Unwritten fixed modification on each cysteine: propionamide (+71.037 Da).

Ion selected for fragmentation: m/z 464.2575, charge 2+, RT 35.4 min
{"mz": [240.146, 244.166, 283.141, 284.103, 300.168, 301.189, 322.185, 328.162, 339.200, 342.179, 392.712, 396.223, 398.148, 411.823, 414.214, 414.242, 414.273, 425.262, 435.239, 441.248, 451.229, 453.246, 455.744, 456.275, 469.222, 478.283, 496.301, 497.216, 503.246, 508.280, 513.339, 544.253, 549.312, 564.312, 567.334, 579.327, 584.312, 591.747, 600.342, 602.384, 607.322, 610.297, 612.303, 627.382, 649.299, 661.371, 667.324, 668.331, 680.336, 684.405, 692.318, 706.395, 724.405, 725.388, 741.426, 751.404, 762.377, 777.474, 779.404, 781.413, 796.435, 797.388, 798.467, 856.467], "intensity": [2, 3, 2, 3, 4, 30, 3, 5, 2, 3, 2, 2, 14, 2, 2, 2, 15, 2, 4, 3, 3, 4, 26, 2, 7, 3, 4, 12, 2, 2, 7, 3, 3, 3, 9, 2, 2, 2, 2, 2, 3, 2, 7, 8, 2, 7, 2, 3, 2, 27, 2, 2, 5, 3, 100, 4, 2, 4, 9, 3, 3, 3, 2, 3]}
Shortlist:
1. WGGNVLGPK	very strong
Modifications: none; Elemental formula: C43H66N12O11; Monoisotopic mass: 926.4974 Da; Precursor error: +3.3 ppm; Intensity explained: 62%; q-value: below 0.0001; Source protein: Large ribosomal subunit protein eL8 (RPL7A, P62424); Taxon: Homo sapiens; Observed mass: 926.500 Da; Peptide ends: one end was not made by the enzyme; Residues the ladder does not order: P8-K9
Assignments: 244.17 y2 | 301.19 y3 | 328.16 int(GGNV) | 398.15 b4-NH3 | 414.27 y4 | 455.74 parent-NH3++ | 497.22 b5-NH3 | 513.34 y5 | 610.30 b6-NH3 | 627.38 y6 | 667.32 b7-NH3 | 684.41 y7 | 724.41 y8-NH3 | 741.43 y8

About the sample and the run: The specimen is from Homo sapiens. Experimental condition: material: cerebral cortex; clinical group: chronic traumatic encephalopathy; extract: sarkosyl-insoluble fraction. Protease: trypsin. Measured on timsTOF Pro.